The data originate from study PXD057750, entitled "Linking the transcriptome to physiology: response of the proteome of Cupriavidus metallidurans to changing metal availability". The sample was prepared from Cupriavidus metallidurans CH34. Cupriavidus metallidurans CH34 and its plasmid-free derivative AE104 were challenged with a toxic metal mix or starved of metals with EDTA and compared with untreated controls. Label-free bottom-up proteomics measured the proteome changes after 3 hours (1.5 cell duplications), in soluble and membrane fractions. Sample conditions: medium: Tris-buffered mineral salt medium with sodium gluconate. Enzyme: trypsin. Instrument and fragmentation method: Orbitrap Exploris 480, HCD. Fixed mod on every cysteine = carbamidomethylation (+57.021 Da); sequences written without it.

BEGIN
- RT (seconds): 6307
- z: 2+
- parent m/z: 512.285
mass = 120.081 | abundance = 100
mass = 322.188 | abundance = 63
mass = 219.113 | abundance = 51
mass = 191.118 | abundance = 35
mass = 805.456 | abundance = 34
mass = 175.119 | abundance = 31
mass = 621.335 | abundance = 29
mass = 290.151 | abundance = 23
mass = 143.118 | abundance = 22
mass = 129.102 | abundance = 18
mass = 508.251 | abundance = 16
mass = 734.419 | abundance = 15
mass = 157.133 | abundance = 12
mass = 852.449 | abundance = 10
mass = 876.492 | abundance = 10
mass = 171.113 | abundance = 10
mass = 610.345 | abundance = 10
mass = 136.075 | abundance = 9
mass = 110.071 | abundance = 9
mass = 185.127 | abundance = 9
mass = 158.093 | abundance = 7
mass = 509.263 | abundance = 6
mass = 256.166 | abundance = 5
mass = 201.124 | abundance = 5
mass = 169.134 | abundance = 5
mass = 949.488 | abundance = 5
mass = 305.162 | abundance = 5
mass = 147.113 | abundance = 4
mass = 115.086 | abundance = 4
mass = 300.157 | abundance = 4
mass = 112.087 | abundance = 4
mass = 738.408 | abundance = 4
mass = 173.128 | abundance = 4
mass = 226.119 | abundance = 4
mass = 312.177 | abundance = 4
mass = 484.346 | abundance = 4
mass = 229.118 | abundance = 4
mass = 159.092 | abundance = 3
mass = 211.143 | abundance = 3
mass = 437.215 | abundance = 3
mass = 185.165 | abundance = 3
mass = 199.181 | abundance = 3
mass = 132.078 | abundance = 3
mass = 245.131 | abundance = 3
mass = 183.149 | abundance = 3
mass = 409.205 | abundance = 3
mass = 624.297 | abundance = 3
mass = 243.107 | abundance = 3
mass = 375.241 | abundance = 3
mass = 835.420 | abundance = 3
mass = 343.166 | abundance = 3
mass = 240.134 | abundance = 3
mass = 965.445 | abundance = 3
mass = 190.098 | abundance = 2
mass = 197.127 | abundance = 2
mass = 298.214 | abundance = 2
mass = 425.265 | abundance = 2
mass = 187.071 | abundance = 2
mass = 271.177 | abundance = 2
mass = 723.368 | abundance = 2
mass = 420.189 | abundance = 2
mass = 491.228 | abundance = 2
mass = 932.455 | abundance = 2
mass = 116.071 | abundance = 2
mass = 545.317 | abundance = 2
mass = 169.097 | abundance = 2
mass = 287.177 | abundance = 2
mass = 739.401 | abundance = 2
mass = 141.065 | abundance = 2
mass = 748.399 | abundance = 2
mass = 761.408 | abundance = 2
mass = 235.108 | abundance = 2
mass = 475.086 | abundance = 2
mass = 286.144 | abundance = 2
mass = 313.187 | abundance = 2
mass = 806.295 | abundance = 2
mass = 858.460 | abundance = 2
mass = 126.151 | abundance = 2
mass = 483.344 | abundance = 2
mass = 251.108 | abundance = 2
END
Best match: FAALLADFR
Confidence in the match: 99%
Mods: none; Chemical formula: C49H74N12O12; Monoisotopic mass: 1022.5549 Da; Intensity explained: 67%; From protein: Acetyltransferase component of pyruvate dehydrogenase complex (aceF, Q1LP43); Protein positions: 542-550; Measured neutral mass: 1022.555 Da; Peptide ends: one end was not made by the enzyme; Stretches of unproven order: none
Annotated peaks: {"R-NH3 immonium": 112.09, "F immonium": 120.08, "internal-AL-CO": 157.13, "y(1)-NH3": 158.09, "y(1)": 175.12, "internal-AL": 185.13, "internal-AD": 187.07, "a(2)": 191.12, "b(2)": 219.11, "internal-AAL": 256.17, "b(3)": 290.15, "internal-ALL": 298.21, "internal-LAD": 300.16, "y(2)-NH3": 305.16, "y(2)": 322.19, "y(3)-NH3": 420.19, "y(3)": 437.22, "y(4)-NH3": 491.23, "y(4)": 508.25, "y(5)": 621.34, "y(6)": 734.42, "y(7)": 805.46, "y(8)": 876.49}